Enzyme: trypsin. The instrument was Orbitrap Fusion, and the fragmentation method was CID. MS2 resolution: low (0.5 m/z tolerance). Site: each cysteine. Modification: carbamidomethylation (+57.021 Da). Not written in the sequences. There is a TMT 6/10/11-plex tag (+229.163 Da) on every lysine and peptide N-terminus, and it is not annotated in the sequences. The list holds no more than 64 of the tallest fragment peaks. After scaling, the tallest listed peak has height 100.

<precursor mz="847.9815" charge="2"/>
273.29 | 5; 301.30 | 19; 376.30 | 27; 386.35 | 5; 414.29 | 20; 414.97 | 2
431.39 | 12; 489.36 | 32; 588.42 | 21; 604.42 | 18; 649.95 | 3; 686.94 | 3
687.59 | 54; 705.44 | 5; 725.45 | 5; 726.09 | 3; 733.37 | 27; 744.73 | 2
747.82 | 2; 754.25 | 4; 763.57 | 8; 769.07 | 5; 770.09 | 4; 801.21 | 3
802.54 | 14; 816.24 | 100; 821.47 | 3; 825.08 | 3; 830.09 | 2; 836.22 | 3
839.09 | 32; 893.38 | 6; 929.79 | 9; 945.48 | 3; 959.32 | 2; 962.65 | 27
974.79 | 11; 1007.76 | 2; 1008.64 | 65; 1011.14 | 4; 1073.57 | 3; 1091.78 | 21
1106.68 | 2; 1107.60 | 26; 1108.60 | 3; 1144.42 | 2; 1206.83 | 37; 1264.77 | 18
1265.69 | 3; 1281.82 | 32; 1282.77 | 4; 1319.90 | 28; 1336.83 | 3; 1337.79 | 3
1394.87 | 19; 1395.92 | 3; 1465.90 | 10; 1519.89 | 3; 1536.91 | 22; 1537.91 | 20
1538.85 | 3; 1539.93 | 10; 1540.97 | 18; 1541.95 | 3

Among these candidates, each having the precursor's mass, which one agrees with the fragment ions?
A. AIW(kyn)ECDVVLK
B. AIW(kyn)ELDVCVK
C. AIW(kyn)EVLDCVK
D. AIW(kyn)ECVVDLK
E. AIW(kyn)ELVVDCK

Answer: A

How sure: 90%
Assigned peaks: b6 = 1008.64, y4 = 687.59, b8 = 1206.83, precursor-H2O++ = 839.09, y8 = 1281.82, y2 = 489.36, b9 = 1319.90, b4 = 733.37, y1 = 376.30, y6 = 962.65, b7 = 1107.60, y3 = 588.42, y7 = 1091.78, b2 = 414.29, y9 = 1394.87, b1 = 301.30, y8-NH3 = 1264.77, b3 = 604.42, y5 = 802.54, b5 = 893.38, a2 = 386.35, a1 = 273.29, a4 = 705.44, y8 M+1 = 1282.77, b7 M+1 = 1108.60, y8-NH3 M+1 = 1265.69, y7-H2O = 1073.57, y9 M+1 = 1395.92, y6-NH3 = 945.48